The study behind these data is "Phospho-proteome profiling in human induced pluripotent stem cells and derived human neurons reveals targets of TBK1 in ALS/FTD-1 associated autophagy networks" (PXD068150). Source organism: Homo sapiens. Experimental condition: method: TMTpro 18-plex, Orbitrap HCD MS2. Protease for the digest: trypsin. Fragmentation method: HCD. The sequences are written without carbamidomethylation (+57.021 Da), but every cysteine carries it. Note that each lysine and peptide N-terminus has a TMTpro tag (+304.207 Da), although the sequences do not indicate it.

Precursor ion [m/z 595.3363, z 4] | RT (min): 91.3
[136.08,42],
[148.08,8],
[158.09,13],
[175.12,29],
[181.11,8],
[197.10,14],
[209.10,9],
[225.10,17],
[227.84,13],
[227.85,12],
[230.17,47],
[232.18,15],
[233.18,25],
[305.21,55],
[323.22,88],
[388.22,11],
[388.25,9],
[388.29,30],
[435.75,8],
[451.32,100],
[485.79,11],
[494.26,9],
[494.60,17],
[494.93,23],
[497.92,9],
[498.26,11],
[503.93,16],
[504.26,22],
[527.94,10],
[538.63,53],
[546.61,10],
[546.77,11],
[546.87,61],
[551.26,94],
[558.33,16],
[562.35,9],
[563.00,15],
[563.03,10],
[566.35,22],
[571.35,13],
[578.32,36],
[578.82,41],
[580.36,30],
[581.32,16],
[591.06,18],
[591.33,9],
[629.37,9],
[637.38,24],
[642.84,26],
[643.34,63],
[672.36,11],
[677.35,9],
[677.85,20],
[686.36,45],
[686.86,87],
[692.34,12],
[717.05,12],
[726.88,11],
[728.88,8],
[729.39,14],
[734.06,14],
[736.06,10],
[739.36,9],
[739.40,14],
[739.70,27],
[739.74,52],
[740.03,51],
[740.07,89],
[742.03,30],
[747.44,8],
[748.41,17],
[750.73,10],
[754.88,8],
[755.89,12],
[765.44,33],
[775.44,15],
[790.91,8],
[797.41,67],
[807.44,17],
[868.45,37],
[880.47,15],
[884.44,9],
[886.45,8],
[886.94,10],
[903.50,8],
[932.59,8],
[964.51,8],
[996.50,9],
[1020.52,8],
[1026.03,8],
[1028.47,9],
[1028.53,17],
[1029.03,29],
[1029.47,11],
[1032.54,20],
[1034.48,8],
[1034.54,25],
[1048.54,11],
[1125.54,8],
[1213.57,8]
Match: RNAEQYKDQADK 99%
Modified residues: only the fixed ones
Calculated monoisotopic mass: 2377.3172 Da
Error: -0.4 ppm
Intensity explained: 26%
Backbone bonds with an ion: 8 of 11
From protein: Myosin-9 (MYH9, P35579)
Residues: 1856-1867
Precursor neutral mass: 2377.316 Da
Order taken from the database: R1-A3, Y6-K7
Ion assignments: y1 = 451.32, y2 = 566.35, y3 = 637.38, y4 = 765.44, y5 = 880.47, y9+++ = 578.32, b4 = 775.44, b4++ = 388.22, b5 = 903.50, b8++ = 807.44, b8+++ = 538.63, b9+++ = 581.32, b11++ = 964.51, b11+++ = 643.34, y4-H2O = 747.44, y4-NH3 = 748.41, b2-NH3 = 558.33, b3-NH3 = 629.37, b6-H2O = 1048.54, Imm-Y = 136.08, tag ion = 305.21